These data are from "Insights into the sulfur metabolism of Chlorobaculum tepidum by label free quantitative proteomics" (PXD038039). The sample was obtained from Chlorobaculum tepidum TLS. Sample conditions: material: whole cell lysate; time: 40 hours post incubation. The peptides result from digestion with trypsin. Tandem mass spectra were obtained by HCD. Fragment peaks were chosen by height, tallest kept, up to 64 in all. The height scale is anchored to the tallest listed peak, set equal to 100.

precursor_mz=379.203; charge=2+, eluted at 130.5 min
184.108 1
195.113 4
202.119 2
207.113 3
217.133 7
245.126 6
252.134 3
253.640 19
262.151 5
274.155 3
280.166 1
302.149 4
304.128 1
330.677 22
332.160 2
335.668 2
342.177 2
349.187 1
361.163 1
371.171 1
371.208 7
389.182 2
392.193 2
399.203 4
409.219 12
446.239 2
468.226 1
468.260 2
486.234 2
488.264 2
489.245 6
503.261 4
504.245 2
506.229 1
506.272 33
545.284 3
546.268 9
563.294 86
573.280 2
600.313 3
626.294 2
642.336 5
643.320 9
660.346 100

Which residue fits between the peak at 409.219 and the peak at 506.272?
With a residue mass of 97.053, proline (P) matches the gap of 97.053.

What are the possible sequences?
PPGPFSR (confidence 0.99)

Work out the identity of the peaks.
b2 = 195.113, y2-NH3 = 245.126, b3 = 252.134, y4++ = 253.640, y2 = 262.151, int(GPF) = 302.149, y6++ = 330.677, int(PFS) = 332.160, b4 = 349.187, int(GPFS) = 389.182, y3-NH3 = 392.193, int(PGPF) = 399.203, y3 = 409.219, int(PGPFS) = 486.234, y4-H2O = 488.264, y4-NH3 = 489.245, y4 = 506.272, y5-H2O = 545.284, y5-NH3 = 546.268, y5 = 563.294, y6-H2O = 642.336, y6-NH3 = 643.320, y6 = 660.346

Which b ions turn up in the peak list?
b2, b3 and b4.

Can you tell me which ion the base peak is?
m/z 660.346 is y6: the last 6 residues (PGPFSR), charge 1+.